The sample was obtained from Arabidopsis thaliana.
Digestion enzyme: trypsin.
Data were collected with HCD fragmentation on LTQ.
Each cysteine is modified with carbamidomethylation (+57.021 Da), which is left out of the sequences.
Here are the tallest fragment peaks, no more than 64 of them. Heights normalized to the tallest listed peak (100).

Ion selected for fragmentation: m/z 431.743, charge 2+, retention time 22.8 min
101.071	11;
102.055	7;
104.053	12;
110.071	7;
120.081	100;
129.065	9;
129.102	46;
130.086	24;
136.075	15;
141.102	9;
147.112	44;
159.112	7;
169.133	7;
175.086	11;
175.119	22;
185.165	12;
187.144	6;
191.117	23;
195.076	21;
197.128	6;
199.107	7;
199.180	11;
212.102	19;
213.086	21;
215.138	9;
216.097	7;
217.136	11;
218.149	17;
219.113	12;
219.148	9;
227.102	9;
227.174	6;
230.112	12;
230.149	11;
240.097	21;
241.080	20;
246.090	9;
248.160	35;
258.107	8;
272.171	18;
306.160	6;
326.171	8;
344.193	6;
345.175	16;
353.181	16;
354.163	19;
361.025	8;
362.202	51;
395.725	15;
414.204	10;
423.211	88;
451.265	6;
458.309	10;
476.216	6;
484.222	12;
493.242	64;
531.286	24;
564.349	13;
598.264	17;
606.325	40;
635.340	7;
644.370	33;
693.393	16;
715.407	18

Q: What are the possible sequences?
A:
- FAGEIGIR [good, 90%]

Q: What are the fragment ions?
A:
120.081 → imm(F)
644.370 → y6
191.117 → a2
175.119 → y1
715.407 → y7
219.113 → b2
458.309 → y4
102.055 → imm(E)